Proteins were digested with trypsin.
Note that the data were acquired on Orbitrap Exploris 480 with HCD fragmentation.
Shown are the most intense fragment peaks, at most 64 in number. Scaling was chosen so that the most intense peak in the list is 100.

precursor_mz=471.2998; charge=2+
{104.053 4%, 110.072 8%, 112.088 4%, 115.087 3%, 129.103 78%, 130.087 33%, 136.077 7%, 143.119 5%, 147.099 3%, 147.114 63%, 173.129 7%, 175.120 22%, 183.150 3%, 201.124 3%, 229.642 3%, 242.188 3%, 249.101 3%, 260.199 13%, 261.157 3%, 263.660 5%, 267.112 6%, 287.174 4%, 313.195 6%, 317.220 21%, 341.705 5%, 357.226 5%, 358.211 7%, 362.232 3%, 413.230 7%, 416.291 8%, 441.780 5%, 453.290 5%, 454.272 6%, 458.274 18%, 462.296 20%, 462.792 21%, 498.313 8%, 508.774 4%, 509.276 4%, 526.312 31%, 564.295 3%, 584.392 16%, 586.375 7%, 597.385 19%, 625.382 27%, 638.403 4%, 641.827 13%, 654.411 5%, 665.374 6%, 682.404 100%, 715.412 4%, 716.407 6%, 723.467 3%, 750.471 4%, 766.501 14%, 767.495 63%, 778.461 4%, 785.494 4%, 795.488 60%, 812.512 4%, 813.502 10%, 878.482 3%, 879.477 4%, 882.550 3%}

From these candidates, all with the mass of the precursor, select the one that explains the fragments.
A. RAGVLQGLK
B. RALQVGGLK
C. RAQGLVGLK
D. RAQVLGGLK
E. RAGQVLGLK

C, sequence RAQGLVGLK. Count of matched b and y ions: 9 for A, 9 for B, 13 for C, 9 for D and 10 for E.

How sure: 99%
Fragment matches: 112.088 (imm R-NH3), 129.103 (y1-H2O), 130.087 (y1-NH3), 147.114 (y1), 242.188 (y2-H2O), 260.199 (y2), 263.660 (b5²⁺), 313.195 (b6²⁺), 317.220 (y3), 341.705 (b7²⁺), 413.230 (b4), 416.291 (y4), 462.296 (prec-H2O²⁺), 462.792 (prec-NH3²⁺), 526.312 (b5), 597.385 (a6), 625.382 (b6), 654.411 (a7), 665.374 (b7-NH3), 682.404 (b7), 767.495 (a8), 778.461 (b8-NH3), 785.494 (y8), 795.488 (b8)
Another precursor seems to contribute: KHEHYEKPSVR, 3+, precursor 470.58. Ions: 175.120 (y1), 458.274 (y4), 586.375 (y5), 715.412 (y6), 878.482 (y7)